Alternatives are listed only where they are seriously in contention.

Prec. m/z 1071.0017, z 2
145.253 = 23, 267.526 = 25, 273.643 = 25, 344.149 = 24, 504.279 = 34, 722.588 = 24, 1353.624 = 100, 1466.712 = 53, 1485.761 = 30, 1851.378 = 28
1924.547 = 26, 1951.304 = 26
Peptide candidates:
- SMVEDLISEFEEIDEISR, probability 0.60
Marked peaks: 504.279 (y4) | 1353.624 (y11) | 1466.712 (y12)

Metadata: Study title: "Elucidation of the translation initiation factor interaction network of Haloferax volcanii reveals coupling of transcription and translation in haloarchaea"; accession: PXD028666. The sample originates from Haloferax volcanii. Experimental condition: material: cytoplasmic extract, nickel affinity eluate; extract: His6-tag co-affinity isolation, tryptic digest. Protease used: trypsin. The instrument in this experiment was LTQ Orbitrap Velos; ions were fragmented by HCD.